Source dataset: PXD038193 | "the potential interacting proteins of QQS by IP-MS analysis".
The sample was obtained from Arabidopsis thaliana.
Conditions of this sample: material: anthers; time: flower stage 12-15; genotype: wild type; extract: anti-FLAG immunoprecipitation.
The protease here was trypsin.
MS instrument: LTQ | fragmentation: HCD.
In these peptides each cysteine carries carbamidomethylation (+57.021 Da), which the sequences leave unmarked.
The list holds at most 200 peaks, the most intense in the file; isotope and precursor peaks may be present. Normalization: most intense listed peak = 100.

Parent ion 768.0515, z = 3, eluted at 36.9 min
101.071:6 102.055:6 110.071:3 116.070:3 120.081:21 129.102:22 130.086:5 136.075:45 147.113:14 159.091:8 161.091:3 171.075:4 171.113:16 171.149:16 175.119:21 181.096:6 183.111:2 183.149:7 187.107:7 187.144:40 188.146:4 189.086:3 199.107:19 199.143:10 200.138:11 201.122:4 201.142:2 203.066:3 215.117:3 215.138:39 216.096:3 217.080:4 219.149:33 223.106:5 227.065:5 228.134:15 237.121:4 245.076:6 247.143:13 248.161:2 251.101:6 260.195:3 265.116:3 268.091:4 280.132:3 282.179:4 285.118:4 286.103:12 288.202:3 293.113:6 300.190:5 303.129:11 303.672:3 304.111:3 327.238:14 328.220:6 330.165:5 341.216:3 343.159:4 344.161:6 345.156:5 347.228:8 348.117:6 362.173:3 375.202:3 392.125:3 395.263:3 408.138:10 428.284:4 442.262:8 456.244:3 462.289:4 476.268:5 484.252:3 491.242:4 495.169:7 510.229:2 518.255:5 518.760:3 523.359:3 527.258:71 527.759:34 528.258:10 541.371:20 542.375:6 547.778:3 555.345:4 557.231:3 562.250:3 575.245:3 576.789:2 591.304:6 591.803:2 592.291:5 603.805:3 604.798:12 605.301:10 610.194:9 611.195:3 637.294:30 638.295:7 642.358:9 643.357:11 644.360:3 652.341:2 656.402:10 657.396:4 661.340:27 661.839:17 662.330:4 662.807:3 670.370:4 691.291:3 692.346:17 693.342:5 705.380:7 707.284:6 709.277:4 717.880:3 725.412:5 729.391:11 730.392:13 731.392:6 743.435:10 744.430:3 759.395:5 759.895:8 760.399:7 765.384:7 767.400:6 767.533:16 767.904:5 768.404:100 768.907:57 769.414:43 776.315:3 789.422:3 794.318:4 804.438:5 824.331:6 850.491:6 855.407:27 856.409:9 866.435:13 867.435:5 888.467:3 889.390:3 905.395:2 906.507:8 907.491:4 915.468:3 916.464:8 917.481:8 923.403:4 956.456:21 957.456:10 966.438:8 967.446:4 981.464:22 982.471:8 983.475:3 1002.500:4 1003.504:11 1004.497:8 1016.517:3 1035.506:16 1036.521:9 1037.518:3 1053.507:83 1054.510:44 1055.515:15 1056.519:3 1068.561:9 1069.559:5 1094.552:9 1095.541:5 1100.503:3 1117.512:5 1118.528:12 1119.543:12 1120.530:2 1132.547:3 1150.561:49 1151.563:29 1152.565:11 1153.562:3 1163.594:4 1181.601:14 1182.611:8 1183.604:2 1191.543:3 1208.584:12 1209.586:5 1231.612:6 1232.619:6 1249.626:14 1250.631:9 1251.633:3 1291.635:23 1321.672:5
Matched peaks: {"102.055": "Imm-E", "129.102": "y1-H2O", "130.086": "y1-NH3", "136.075": "Imm-Y", "147.113": "y1", "260.195": "y2", "282.179": "internal VVT-H2O", "300.190": "internal VVT", "327.238": "b3", "330.165": "internal TID", "344.161": "internal PTY-H2O", "347.228": "y3", "362.173": "internal PTY", "408.138": "internal YED", "428.284": "b4", "476.268": "y4", "495.169": "internal DSYE", "518.255": "y9-H2O²⁺", "518.760": "y9-H2O²⁺ isotope", "523.359": "b5-H2O", "527.258": "y9²⁺", "527.759": "y9²⁺ isotope", "528.258": "y9²⁺ 2nd isotope", "541.371": "b5", "542.375": "b5 isotope", "576.789": "y10²⁺", "656.402": "b6", "692.346": "y6", "707.284": "internal PTYSEE", "725.412": "b7-H2O", "743.435": "b7", "855.407": "y7", "856.409": "y7 isotope", "956.456": "y8", "957.456": "y8 isotope", "1035.506": "y9-H2O", "1053.507": "y9", "1054.510": "y9 isotope", "1055.515": "y9 2nd isotope", "1056.519": "y9 3rd isotope", "1132.547": "b10-H2O", "1150.561": "b10", "1151.563": "p²⁺", "1231.612": "b11-H2O", "1232.619": "b11-H2O isotope", "1249.626": "b11", "1250.631": "b11 isotope", "1251.633": "b11 2nd isotope"}
Match: KVVTIDSYEDVPTYSEESLK (very strong)
PTMs: none
Elemental formula: C102H160N22O38
Intensity explained: 36%
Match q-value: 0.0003
Neutral mass: 2301.133 Da
Order not fixed by the main ion series: K1-V3, Y8-D10, S15-E16